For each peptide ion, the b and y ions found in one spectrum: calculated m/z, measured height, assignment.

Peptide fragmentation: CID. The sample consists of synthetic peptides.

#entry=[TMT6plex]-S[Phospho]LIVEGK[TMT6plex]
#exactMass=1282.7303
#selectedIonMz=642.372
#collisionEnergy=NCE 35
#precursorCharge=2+
mz                  relative abundance  assignment
-----------------------------------------------------------
623.337             100                 b3
661.408             94                  y4
376.276             75                  y1
433.297             73                  y2
562.340             70                  y3
774.492             60                  y5
887.576             60                  y6
851.448             38                  b5
722.405             36                  b4
397.169             31                  b1
510.253             14                  b2
908.469             10                  b6
444.292             7                   y6^2
331.208             6                   y4^2
END

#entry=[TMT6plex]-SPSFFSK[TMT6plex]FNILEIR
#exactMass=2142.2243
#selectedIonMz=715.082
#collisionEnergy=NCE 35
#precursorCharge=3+
mz                  relative abundance  assignment
-----------------------------------------------------------
928.522             100                 b12^2
914.022             46                  y13^2
750.916             21                  b9^2
807.458             21                  b10^2
864.000             19                  b11^2
288.203             18                  y2
985.064             16                  b13^2
620.361             10                  b7^2
317.202             6                   b1
821.980             6                   y11^2
693.895             5                   b8^2
865.496             5                   y12^2
674.911             4                   y9^2
904.525             4                   y7
648.355             3                   b4
530.330             2                   y4
631.395             2                   y8^2
748.445             2                   y10^2
757.457             2                   y6
795.424             2                   b5
501.287             1                   b3
643.414             1                   y5
END

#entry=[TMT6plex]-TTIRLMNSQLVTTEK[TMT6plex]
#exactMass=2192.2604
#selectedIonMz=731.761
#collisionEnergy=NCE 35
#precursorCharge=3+
mz                  relative abundance  assignment
-----------------------------------------------------------
694.400             100                 b10^2
707.414             96                  y4
637.858             90                  b9^2
376.276             52                  y1
606.366             40                  y3
806.482             40                  y5
909.503             39                  b14^2
794.458             31                  b12^2
505.318             27                  y2
743.934             25                  b11^2
919.566             19                  y6
473.291             18                  b6^2
573.829             16                  b8^2
545.350             14                  b3
701.451             14                  b4
844.982             9                   b13^2
932.032             9                   y14^2
331.218             8                   b1
530.313             8                   b7^2
690.374             8                   y10^2
945.575             8                   b6
1274.709            6                   b9
1387.793            6                   b10
524.316             5                   y7^2
624.854             5                   y9^2
824.966             5                   y12^2
1047.625            5                   y7
432.266             4                   b2
746.916             4                   y11^2
814.535             4                   b5
881.508             4                   y13^2
1059.618            4                   b7
1146.650            4                   b8
1486.861            4                   b11
303.687             3                   y3^2
407.771             3                   b5^2
460.287             3                   y6^2
567.832             3                   y8^2
1134.657            3                   y8
403.745             1                   y5^2
1587.909            1                   b12
END

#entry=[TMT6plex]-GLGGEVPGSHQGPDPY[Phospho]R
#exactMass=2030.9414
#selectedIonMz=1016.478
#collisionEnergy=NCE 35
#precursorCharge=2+
mz                  relative abundance  assignment
-----------------------------------------------------------
1517.755            100                 b14
515.201             77                  y3
742.430             63                  b6
1290.526            57                  y11
1518.637            50                  y13
643.361             42                  b5
983.536             19                  b9
1248.653            14                  b11
1193.474            13                  y10
784.303             10                  y6
1120.595            10                  b10
896.504             7                   b8
1389.595            7                   y12
514.319             5                   b4
1136.452            5                   y9
400.276             4                   b2
759.822             4                   y13^2
1049.420            4                   y8
1305.675            4                   b12
418.149             3                   y2
457.297             3                   b3
1632.680            3                   y15
727.281             2                   y5
873.386             2                   y16^2
929.422             2                   b16^2
1575.659            2                   y14
807.907             1                   b15^2
816.844             1                   y15^2
839.482             1                   b7
1745.764            1                   y16
1857.837            1                   b16
END

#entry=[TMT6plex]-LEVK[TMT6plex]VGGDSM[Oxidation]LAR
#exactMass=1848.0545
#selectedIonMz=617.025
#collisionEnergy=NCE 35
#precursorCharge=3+
mz                  relative abundance  assignment
-----------------------------------------------------------
628.884             100                 b8^2
593.308             33                  y5
464.815             17                  b4^2
514.349             17                  b5^2
689.390             17                  y11^2
837.979             17                  b12^2
END

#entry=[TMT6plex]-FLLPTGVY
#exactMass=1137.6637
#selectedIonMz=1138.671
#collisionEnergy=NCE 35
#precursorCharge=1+
mz                  relative abundance  assignment
-----------------------------------------------------------
603.407             100                 b3
957.597             65                  b7
490.323             41                  b2
858.529             21                  b6
377.239             15                  b1
801.507             10                  b5
536.271             6                   y5
649.356             3                   y6
700.460             2                   b4
END

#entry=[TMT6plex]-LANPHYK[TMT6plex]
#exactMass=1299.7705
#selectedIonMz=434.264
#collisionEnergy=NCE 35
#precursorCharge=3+
mz                  relative abundance  assignment
-----------------------------------------------------------
539.339             100                 y2
528.334             61                  b3
376.276             31                  y1
387.229             23                  y4^2
381.727             22                  b5^2
463.258             9                   b6^2
625.387             8                   b4
338.703             7                   y3^2
343.254             7                   b1
414.291             7                   b2
676.398             7                   y3
479.769             1                   y6^2
762.446             1                   b5
773.451             1                   y4
END

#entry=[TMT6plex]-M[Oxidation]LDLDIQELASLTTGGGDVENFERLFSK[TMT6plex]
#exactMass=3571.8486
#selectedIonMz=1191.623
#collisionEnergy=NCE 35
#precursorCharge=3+
mz                  relative abundance  assignment
-----------------------------------------------------------
1484.777            100                 y25^2
1370.721            62                  y23^2
1155.672            38                  y7
749.417             31                  y10^2
1093.568            23                  y18^2
1598.832            23                  y27^2
635.361             15                  y8^2
833.428             15                  b5
993.510             15                  y16^2
1314.179            15                  y22^2
1542.290            15                  y26^2
892.462             8                   y14^2
1050.052            8                   y17^2
1129.087            8                   y19^2
1250.150            8                   y21^2
1428.235            8                   y24^2
1555.781            8                   b26^2
END

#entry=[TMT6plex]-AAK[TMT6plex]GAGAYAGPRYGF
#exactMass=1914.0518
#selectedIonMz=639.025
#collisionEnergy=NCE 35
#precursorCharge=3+
mz                  relative abundance  assignment
-----------------------------------------------------------
574.845             100                 b8^2
610.364             90                  b9^2
493.313             55                  b7^2
807.933             51                  y14^2
457.795             39                  b6^2
696.346             32                  y6
429.284             26                  b5^2
767.383             23                  y7
930.447             22                  y8
1058.505            15                  y10
365.255             14                  b3^2
501.246             10                  y9^2
772.415             10                  y13^2
1186.564            10                  y12
301.207             9                   b1
393.766             9                   b4^2
687.401             9                   b11^2
565.275             8                   y11^2
1001.484            7                   y9
372.244             5                   b2
1129.542            4                   y11
386.171             3                   y3
729.502             3                   b3
985.620             3                   b7
857.561             2                   b5
223.108             1                   y2
542.272             1                   y4
875.494             1                   b14^2
1219.720            1                   b9
1529.895            1                   b12
END

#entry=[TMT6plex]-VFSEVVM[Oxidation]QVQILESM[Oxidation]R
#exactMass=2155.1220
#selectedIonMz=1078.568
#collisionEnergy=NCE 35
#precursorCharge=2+
mz                  relative abundance  assignment
-----------------------------------------------------------
1037.554            100                 b7
791.450             67                  b5
890.518             67                  b6
692.382             50                  b4
892.456             33                  y7
1264.681            33                  b9
1505.823            33                  b11
476.307             17                  b2
651.313             17                  y5
991.524             17                  y8
1165.612            17                  b8
1266.618            17                  y10
1365.687            17                  y11
1392.740            17                  b10
1618.908            17                  b12
END

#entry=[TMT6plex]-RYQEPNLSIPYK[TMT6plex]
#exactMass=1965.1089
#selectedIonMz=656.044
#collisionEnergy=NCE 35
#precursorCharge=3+
mz                  relative abundance  assignment
-----------------------------------------------------------
636.392             100                 y3
609.327             52                  b8^2
665.869             28                  b9^2
318.700             18                  y3^2
565.811             17                  b7^2
509.269             11                  b6^2
539.339             10                  y2
376.276             9                   y1
403.722             9                   b4^2
1330.732            7                   b9
836.508             6                   y5
749.476             5                   y4
806.436             4                   b4
1217.648            4                   b8
375.242             2                   y4^2
714.396             2                   b10^2
1160.688            2                   y8
339.200             1                   b3^2
452.248             1                   b5^2
645.369             1                   y9^2
677.393             1                   b3
795.927             1                   b11^2
1017.531            1                   b6
END

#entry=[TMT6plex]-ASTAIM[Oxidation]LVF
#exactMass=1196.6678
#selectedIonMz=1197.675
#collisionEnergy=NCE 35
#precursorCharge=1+
mz                  relative abundance  assignment
-----------------------------------------------------------
1032.596            100                 b8
933.528             60                  b7
673.408             38                  b5
820.444             29                  b6
560.324             21                  b4
489.287             7                   b3
388.239             2                   b2
END